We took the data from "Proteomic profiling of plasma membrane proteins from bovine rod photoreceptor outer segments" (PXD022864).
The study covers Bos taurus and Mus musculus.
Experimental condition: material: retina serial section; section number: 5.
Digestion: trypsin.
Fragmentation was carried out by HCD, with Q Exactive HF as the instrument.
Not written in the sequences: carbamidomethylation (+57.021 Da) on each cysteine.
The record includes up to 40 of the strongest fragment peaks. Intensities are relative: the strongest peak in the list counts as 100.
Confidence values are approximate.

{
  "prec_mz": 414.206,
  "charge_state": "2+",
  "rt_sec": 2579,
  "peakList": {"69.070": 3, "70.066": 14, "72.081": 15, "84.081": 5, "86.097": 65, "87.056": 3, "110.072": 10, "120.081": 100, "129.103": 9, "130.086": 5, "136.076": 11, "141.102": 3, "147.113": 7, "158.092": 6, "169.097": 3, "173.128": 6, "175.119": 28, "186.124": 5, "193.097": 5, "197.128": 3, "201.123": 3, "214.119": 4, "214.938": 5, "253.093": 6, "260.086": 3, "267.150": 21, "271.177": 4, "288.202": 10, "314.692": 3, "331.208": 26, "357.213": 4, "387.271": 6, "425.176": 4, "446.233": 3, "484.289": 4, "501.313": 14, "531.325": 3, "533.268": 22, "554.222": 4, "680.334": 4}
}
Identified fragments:
mz,ion
120.081,F immonium
175.119,y1
331.208,y3
533.268,y5
267.150,a2
72.081,V immonium
158.092,y1-17
554.222,b5
680.334,y6
446.233,y4
260.086,internal-SDG
Top candidate: FFSDGVR (confident)
Bonds covered: 6 of 6; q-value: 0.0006; Measured neutral mass: 826.397 Da; Cleavage: one end was not made by the enzyme